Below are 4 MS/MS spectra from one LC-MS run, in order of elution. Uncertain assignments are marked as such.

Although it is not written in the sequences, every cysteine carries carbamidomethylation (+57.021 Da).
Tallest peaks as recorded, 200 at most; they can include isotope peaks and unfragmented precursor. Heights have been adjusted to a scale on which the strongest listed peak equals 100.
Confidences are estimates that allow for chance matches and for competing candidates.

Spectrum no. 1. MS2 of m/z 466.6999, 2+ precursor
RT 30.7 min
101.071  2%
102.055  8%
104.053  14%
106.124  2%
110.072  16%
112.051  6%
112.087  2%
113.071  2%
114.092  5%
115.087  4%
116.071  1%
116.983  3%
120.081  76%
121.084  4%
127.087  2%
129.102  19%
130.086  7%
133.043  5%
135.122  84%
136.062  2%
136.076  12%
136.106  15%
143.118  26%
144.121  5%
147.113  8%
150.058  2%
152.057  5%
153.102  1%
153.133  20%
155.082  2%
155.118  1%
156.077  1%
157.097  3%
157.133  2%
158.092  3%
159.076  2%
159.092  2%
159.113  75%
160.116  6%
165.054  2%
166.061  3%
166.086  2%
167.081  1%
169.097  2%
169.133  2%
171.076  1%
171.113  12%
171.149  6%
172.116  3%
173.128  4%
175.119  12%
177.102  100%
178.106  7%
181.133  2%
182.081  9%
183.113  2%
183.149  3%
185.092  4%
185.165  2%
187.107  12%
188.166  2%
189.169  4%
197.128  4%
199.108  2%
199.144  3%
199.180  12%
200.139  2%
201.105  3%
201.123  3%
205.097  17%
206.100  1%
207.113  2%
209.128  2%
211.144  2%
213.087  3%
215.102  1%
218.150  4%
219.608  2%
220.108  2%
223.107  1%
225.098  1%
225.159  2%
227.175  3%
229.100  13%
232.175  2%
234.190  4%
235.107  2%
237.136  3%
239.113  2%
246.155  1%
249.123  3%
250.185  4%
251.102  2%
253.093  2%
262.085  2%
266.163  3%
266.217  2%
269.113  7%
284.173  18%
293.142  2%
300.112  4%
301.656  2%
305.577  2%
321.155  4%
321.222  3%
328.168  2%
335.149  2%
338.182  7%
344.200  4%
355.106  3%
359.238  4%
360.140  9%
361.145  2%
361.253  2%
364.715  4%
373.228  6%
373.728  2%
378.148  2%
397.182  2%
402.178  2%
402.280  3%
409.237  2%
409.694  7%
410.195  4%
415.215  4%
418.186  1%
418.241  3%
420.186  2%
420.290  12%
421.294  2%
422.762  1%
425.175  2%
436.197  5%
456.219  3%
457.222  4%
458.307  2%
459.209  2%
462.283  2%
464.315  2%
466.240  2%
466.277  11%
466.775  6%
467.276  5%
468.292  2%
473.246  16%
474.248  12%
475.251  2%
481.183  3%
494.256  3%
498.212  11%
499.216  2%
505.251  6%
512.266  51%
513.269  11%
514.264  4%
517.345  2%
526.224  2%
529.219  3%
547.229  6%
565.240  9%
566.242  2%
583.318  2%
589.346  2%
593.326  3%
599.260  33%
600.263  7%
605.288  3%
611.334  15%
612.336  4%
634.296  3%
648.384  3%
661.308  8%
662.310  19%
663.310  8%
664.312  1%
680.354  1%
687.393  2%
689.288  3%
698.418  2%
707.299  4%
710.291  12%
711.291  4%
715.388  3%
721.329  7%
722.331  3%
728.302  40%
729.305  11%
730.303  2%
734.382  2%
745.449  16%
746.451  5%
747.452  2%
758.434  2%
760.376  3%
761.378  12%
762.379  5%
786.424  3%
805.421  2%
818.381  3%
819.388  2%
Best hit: GFETCRY, 98%
PTMs: only the fixed ones
Elemental formula: C40H57N11O13S
Theoretical neutral mass: 931.3858 Da
Precursor mass error: -0.6 ppm
Intensity explained: 28%
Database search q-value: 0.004
Assigned peaks: 102.055 is imm E | 112.087 is imm R-NH3 | 120.081 is imm F | 121.084 is imm F 13C | 133.043 is imm C(cam) | 136.076 is imm Y | 177.102 is a2+ | 178.106 is a2+ 13C | 182.081 is y1+ | 205.097 is b2+ | 206.100 is b2+ 13C | 321.155 is y2-NH3+ | 338.182 is y2+ | 418.186 is internal TCR | 481.183 is y3-NH3+ | 498.212 is y3+ | 499.216 is y3+ 13C | 547.229 is internal ETCR | 599.260 is y4+ | 600.263 is y4+ 13C | 710.291 is y5-H2O+ | 711.291 is y5-H2O+ 13C | 728.302 is y5+ | 729.305 is y5+ 13C | 730.303 is y5+ 13C2

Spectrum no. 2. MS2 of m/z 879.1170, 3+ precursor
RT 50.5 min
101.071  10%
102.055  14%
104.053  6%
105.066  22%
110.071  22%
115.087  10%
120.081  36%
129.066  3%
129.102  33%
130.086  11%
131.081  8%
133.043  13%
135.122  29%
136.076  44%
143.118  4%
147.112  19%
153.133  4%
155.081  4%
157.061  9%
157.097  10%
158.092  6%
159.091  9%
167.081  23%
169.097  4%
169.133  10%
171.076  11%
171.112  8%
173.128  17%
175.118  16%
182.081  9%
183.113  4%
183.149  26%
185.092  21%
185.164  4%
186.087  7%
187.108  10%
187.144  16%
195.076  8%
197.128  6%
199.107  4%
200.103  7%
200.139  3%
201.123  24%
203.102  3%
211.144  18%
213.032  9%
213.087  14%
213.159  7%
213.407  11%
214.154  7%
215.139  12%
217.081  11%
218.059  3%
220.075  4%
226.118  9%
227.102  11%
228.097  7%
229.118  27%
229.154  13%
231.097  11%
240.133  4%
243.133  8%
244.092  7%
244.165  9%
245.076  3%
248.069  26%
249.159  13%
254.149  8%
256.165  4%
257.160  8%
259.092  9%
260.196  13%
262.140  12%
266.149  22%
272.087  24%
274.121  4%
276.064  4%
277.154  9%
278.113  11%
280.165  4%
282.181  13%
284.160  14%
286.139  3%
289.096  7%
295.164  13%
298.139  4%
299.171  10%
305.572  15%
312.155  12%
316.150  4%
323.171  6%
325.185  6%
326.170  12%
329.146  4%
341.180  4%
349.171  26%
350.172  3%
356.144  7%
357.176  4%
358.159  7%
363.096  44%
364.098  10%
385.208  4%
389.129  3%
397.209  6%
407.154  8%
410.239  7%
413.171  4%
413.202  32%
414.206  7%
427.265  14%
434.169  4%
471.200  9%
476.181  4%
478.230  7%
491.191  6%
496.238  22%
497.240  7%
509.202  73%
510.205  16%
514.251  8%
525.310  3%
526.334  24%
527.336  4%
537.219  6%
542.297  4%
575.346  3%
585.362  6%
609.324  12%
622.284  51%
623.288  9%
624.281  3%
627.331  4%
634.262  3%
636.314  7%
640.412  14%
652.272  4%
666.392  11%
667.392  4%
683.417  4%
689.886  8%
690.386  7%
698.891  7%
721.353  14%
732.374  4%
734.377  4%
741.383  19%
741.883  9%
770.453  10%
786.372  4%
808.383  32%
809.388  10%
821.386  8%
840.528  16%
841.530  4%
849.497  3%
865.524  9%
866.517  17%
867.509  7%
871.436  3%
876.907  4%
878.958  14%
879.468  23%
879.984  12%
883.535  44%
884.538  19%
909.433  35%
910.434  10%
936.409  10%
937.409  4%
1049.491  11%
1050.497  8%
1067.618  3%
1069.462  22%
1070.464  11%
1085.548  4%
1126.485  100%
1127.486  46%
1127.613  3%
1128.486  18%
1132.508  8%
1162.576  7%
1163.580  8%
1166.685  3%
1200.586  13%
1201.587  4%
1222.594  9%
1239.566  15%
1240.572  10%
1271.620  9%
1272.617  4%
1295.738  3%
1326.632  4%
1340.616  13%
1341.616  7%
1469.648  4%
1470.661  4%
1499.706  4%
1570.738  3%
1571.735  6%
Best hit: KNAIVR[Deamidated]SLPSVETLGCTSVICSDK, 90%
PTMs: citrullination on R6
Elemental formula: C110H191N31O39S2
Theoretical neutral mass: 2634.3357 Da
Precursor mass error: -2.5 ppm
Intensity explained: 43%
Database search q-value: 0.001
Assigned peaks: 102.055 is imm E | 129.102 is y1-H2O+ | 130.086 is y1-NH3+ | 133.043 is imm C(cam) | 147.112 is y1+ | 226.118 is b2-NH3+ | 262.140 is y2+ | 266.149 is internal PSV-H2O | 284.160 is internal PSV | 298.139 is internal SVE-H2O | 299.171 is internal NAI | 316.150 is internal SVE | 349.171 is y3+ | 350.172 is y3+ 13C | 363.096 is internal CSD | 364.098 is internal CSD 13C | 385.208 is internal SLPS | 410.239 is b4-NH3+ | 413.202 is internal PSVE | 414.206 is internal PSVE 13C | 427.265 is b4+ | 476.181 is internal ICSD | 491.191 is y4-H2O+ | 509.202 is y4+ | 510.205 is y4+ 13C | 514.251 is internal PSVET | 525.310 is b10-H2O++ | 526.334 is b5+ | 527.336 is b5+ 13C | 622.284 is y5+ | 623.288 is y5+ 13C | 627.331 is internal PSVETL | 666.392 is b6-NH3+ | 667.392 is b6-NH3+ 13C | 683.417 is b6+ | 689.886 is b13-H2O++ | 690.386 is b13-H2O++ 13C | 698.891 is b13++ | 721.353 is y6+ | 770.453 is b7+ | 808.383 is y7+ | 809.388 is y7+ 13C | 865.524 is b8-H2O+ | 876.907 is y16++ | 883.535 is b8+ | 884.538 is b8+ 13C | 909.433 is y8+ | 910.434 is y8+ 13C | 1067.618 is b10+ | 1069.462 is y9+ | 1070.464 is y9+ 13C | 1126.485 is y10+ | 1127.486 is y10+ 13C | 1128.486 is y10+ 13C2 | 1166.685 is b11+ | 1239.566 is y11+ | 1240.572 is y11+ 13C | 1295.738 is b12+ | 1340.616 is y12+ | 1341.616 is y12+ 13C | 1469.648 is y13+ | 1470.661 is y13+ 13C

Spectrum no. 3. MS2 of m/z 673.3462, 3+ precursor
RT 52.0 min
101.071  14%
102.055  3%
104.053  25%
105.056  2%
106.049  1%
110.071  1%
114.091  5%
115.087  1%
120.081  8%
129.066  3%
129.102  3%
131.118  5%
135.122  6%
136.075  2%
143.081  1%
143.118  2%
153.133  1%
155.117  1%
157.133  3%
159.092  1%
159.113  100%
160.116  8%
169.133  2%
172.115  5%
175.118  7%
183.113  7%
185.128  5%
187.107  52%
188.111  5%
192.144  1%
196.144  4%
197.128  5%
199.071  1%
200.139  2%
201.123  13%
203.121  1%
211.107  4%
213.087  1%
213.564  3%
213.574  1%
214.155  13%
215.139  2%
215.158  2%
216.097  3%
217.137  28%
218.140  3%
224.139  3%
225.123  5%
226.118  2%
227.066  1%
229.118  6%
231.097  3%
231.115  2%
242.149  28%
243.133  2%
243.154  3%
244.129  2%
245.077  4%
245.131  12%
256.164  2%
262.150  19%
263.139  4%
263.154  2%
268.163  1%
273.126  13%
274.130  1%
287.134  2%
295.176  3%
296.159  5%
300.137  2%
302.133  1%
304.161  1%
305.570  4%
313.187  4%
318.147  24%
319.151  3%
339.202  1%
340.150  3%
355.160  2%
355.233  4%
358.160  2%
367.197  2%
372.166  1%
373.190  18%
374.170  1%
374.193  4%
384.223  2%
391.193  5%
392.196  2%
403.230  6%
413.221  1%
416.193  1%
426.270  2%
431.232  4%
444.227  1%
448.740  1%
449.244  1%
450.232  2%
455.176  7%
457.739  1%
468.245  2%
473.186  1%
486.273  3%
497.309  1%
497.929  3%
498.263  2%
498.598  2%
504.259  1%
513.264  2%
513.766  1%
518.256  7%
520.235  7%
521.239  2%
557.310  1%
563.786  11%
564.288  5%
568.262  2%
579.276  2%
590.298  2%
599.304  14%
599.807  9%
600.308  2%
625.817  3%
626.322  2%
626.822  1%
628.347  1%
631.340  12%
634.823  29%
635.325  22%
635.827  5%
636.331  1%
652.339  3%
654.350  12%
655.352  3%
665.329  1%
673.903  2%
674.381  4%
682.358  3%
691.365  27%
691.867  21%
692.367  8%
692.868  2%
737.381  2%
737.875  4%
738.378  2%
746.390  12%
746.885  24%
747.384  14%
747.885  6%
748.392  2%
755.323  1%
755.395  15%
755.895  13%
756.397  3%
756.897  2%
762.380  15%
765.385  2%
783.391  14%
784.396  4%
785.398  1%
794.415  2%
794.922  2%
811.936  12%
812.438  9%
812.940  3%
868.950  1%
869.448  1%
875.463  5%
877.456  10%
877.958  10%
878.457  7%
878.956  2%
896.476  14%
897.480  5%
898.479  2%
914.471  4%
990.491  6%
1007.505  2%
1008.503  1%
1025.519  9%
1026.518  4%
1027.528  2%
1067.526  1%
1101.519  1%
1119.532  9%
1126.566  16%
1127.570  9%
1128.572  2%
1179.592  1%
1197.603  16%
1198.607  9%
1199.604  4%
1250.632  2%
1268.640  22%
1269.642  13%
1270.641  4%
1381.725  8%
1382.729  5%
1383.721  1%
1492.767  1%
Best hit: none found

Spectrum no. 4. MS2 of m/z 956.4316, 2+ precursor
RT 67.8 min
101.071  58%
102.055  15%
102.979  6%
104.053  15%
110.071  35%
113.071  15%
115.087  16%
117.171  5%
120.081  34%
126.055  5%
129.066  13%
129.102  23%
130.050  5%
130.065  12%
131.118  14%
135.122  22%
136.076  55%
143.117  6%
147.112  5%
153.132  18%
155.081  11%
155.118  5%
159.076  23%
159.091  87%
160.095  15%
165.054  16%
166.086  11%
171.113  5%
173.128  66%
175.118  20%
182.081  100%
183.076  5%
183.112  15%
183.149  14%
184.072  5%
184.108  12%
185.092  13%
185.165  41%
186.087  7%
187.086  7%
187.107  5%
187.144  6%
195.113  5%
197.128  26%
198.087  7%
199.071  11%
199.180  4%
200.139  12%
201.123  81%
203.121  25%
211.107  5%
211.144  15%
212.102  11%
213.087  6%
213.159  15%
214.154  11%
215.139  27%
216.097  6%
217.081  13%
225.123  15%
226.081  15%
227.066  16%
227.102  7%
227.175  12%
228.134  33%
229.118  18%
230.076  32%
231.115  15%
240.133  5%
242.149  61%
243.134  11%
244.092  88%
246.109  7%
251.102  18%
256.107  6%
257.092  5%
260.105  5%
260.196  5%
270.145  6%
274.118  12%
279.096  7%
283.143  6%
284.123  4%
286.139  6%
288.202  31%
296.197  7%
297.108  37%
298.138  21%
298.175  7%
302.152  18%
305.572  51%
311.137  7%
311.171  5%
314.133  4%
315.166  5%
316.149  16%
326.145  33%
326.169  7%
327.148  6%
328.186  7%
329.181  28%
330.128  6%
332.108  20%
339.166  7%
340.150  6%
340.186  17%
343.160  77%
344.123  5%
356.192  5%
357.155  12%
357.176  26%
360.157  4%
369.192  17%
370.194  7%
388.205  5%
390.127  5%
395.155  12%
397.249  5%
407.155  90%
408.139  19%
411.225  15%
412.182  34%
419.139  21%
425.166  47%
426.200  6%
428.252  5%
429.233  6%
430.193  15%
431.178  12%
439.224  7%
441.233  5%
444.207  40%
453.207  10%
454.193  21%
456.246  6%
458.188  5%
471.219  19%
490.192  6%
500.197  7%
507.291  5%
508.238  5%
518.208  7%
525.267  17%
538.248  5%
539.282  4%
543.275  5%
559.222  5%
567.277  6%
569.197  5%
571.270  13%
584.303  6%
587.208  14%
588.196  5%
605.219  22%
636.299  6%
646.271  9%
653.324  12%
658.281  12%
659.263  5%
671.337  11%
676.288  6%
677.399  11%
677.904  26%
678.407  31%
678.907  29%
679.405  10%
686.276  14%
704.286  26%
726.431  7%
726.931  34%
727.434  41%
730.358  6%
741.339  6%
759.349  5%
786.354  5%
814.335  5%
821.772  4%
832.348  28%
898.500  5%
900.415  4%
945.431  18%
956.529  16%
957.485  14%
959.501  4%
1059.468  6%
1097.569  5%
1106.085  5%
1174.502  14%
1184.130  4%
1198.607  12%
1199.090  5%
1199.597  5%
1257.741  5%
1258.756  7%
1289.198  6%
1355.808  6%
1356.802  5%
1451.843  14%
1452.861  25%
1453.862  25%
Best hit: WSTDDVQINDISLQDY, 99%
PTMs: none
Elemental formula: C83H122N20O32
Theoretical neutral mass: 1910.8534 Da
Precursor mass error: -2.5 ppm
Intensity explained: 33%
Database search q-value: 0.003
Assigned peaks: 101.071 is imm Q | 136.076 is imm Y | 159.091 is imm W | 160.095 is imm W 13C | 182.081 is y1+ | 256.107 is b2-H2O+ | 274.118 is b2+ | 279.096 is y2-H2O+ | 297.108 is y2+ | 298.138 is internal DIS-H2O | 311.171 is internal SLQ-H2O | 316.149 is internal DIS | 329.181 is internal SLQ | 330.128 is internal DDV | 332.108 is internal TDD | 343.160 is internal DVQ | 356.192 is internal QIN | 357.155 is b3-H2O+ | 357.176 is internal LQD | 407.155 is y3-H2O+ | 408.139 is y3-NH3+ | 419.139 is internal STDD | 425.166 is y3+ | 429.233 is internal DISL | 430.193 is internal NDIS | 431.178 is internal TDDV | 444.207 is internal SLQD | 456.246 is internal DVQI | 458.188 is internal DDVQ | 471.219 is internal QIND | 490.192 is b4+ | 538.248 is y4+ | 587.208 is b5-H2O+ | 605.219 is b5+ | 676.288 is a6+ | 686.276 is b6-H2O+ | 704.286 is b6+ | 814.335 is b7-H2O+ | 832.348 is b7+ | 945.431 is b8+ | 1059.468 is b9+ | 1174.502 is b10+

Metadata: The sample was taken from Mus musculus. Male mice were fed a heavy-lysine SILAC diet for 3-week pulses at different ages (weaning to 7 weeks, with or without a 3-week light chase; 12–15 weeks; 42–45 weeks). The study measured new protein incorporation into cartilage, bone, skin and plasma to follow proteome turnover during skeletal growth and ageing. Sample details: treatment: pulsed SILAC heavy lysine diet. Enzyme used for proteolysis: trypsin. Fragmentation technique: HCD.